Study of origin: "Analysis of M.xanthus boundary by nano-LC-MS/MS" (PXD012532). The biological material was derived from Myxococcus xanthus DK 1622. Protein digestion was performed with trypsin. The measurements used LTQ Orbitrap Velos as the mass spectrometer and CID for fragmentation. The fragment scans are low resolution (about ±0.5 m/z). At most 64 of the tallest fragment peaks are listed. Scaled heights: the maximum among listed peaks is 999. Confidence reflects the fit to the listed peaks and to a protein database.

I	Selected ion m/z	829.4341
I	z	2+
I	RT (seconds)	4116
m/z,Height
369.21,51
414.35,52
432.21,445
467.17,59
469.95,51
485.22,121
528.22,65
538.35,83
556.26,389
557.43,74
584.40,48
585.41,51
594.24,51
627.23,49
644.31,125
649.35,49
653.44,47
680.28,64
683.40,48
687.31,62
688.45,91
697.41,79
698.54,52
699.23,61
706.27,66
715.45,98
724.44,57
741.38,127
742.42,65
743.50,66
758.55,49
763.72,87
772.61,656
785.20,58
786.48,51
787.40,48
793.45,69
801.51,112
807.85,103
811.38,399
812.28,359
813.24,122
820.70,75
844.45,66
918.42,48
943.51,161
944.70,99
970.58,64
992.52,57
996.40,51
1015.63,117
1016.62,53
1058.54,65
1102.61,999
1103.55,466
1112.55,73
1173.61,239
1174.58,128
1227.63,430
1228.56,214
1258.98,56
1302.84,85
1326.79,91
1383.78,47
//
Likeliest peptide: AAAAAEAPGFLEQVGQK
Assignment confidence: 0.99
Could also be: none
Modifications: none | Formula: C73H116N20O24 | Backbone bonds with an ion: 10 of 16 | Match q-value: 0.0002 | Protein match: arsenite-transporting ATPase (MXAN_4041, Q1D553) | Taxon: Myxococcus xanthus | Measured neutral mass: 1656.854 Da
What each peak is: {"y4-17": 414.35, "b6-18": 467.17, "b6": 485.22, "a7": 528.22, "b7-18": 538.35, "b7": 556.26, "b7 M+1": 557.43, "b8": 653.44, "y6": 688.45, "y15^2": 758.55, "y7": 801.51, "b11": 970.58, "y10": 1102.61, "y10 M+1": 1103.55, "y11": 1173.61, "y11 M+1": 1174.58, "b13": 1227.63, "b13 M+1": 1228.56, "y12": 1302.84, "b14": 1326.79, "b15": 1383.78}